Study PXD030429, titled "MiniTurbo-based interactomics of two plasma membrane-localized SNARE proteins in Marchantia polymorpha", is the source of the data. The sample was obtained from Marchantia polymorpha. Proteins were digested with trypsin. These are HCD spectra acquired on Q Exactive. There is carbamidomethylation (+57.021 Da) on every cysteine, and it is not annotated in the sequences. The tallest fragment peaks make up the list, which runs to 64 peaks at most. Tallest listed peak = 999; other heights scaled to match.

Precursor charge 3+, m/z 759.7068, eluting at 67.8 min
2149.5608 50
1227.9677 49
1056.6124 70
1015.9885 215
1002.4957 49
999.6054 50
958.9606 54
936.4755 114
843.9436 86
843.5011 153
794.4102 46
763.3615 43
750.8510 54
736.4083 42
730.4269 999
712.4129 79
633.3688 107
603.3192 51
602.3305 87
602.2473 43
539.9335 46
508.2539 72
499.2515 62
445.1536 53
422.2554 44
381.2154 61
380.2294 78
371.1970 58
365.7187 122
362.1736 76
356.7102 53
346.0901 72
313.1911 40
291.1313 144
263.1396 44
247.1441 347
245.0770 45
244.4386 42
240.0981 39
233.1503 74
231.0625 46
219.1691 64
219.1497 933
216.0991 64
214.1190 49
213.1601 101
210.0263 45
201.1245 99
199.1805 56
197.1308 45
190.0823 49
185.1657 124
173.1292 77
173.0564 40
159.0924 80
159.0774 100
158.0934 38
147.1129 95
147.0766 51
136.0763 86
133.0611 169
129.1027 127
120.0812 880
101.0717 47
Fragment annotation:
120.0812	imm(F)
129.1027	y1-H2O
147.1129	y1
159.0774	internal-TG
185.1657	internal-VI-CO
213.1601	internal-VI
214.1190	internal-GGV
216.0991	internal-NT
219.1497	a2
231.0625	internal-DD
245.0770	internal-DE
247.1441	b2
346.0901	internal-DDD
362.1736	b3
365.7187	y7^2+
380.2294	internal-PPGK
422.2554	y8^2+
445.1536	internal-VDDD
633.3688	y6
730.4269	y7
736.4083	y15^2+
843.5011	y8
999.6054	y10
1015.9885	y20^2+
1056.6124	y11
Proposed peptide: FVDDDVDEANTGGVIPPGKGFK - 90%
Modifications: none
Theoretical neutral mass: 2276.0961 Da
Explained intensity: 67%
Cleavages seen: 9 of 21
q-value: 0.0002
Neutral mass: 2276.099 Da
Order not shown by the fragments: F1-V2, D4-D7, E8-T11, G13-V14, P17-F21